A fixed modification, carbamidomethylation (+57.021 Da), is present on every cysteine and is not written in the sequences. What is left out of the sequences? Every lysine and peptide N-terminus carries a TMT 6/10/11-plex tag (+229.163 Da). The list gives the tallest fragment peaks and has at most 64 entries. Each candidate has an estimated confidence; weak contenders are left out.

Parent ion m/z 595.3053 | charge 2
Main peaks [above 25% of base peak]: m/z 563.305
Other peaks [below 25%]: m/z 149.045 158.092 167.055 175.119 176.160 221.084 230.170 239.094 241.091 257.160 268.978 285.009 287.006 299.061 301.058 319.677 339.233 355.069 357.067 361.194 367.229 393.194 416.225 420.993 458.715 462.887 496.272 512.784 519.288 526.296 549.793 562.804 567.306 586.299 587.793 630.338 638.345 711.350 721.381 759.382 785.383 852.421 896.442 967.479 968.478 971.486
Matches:
  HEAAM[Oxidation]MVR, probable, 90%
PTMs: oxidation on M5
Calculated mass: 1188.5946 Da
Precursor error: +1.2 ppm
Bonds covered: 7 of 7
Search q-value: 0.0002
Protein match: Ribonuclease Y (rny, A0A6P1ZJR1)
Location: 169-176
Residues whose order the peaks leave open: none
What each peak is: 563.305 (prec-CH4SO++), 175.119 (y1), 230.170 (intact tag), 393.194 (b5++), 367.229 (b1), 759.382 (y7-CH4SO), 630.338 (y6-CH4SO), 496.272 (b2), 339.233 (a1), 721.381 (b5-CH4SO), 586.299 (prec-H2O++), 852.421 (b6-CH4SO), 638.345 (b4), 257.160 (y2-NH3), 158.092 (y1-NH3), 458.715 (b6++), 319.677 (b4++), 567.306 (b3), 785.383 (b5)

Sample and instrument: Sampled organism(s): Oceanidesulfovibrio marinus. The sample: run type: fraction series; strain: CS1; material: cells. Proteins were proteolysed with trypsin. These are HCD spectra acquired on Q Exactive Plus.